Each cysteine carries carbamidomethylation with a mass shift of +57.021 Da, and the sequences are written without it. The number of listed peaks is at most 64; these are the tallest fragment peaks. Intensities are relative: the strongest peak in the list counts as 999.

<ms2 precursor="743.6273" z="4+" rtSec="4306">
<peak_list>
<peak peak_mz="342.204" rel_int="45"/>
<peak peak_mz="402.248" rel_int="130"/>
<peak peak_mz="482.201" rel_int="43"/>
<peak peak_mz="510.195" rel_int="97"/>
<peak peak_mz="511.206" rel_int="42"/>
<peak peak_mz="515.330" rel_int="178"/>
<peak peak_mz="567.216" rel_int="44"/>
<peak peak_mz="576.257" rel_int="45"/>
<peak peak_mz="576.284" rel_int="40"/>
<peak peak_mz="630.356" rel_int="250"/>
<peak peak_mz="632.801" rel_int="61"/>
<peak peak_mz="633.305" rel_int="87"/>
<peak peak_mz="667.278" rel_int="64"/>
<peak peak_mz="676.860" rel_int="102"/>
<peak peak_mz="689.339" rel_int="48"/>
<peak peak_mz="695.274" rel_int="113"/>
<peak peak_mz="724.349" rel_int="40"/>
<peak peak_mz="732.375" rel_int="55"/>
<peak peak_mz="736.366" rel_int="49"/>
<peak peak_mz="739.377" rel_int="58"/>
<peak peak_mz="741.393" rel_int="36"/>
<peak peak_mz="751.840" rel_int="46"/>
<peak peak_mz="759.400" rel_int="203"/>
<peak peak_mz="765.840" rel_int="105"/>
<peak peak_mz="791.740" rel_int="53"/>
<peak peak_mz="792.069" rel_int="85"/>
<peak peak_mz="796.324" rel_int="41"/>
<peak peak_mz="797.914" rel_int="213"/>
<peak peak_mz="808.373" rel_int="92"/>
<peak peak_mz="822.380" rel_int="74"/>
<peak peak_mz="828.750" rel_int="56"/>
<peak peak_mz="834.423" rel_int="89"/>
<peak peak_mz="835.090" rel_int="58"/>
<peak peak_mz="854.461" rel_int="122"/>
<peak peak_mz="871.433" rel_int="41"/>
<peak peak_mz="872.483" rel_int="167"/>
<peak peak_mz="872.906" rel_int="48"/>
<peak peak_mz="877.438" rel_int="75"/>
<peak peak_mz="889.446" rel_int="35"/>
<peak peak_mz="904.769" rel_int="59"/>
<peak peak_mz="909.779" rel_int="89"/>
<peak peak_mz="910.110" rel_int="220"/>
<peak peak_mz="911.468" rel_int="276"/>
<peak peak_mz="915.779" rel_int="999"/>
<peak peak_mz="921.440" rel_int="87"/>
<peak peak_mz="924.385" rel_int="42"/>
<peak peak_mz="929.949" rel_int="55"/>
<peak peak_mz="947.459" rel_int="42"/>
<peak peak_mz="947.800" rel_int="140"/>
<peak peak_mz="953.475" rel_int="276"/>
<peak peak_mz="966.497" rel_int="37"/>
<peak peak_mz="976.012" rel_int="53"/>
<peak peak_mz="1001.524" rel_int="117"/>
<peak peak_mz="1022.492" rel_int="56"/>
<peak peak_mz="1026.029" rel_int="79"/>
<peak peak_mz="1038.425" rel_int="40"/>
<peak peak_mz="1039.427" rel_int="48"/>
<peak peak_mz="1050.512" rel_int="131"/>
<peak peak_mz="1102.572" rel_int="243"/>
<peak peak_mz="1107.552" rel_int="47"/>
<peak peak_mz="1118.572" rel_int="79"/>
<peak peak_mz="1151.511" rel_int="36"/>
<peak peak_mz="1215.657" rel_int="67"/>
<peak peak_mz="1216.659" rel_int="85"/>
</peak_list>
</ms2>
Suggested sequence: LIDEQHGQTQNINQHLTELEDILNR (99%)
Chemical formula: C125H203N39O45
Theoretical neutral mass: 2970.4795 Da
Error: +0.2 ppm
Bond coverage: 20 of 24
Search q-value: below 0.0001
Neutral mass: 2970.480 Da
Stretches of unproven order: G7-Q8, N13-Q14, L23-R25
Peak labels:
y3 402.248
y4 515.330
y5 630.356
y6 759.400
y7 872.483
y8 1001.524
y9 1102.572
y10 1215.657
y11^2 676.860
y13^2 797.914
y14^2 854.461
y15^2 911.468
y17^2 1026.029
y19^2 1118.572
y20^3 791.740
y21^3 834.423
y22^3 877.438
y23^3 915.779
y24^3 953.475
b3 342.204
b6 736.366
b8 921.440
b9 1022.492
b11^2 632.801
b12^2 689.339
b18^2 1050.512
y6-H2O 741.393
y12-NH3^2 732.375
y16-H2O^2 966.497
precursor-NH3^4 739.377
int DEQH 510.195
b11^2+i 633.305
y20^3+i 792.069
y10+i 1216.659

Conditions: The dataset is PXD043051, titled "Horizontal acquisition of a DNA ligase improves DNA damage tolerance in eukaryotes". Sample source (organism): Adineta vaga. Sample conditions: material: whole animal soluble protein extract. Proteins were digested with trypsin. Spectra were acquired on timsTOF Pro.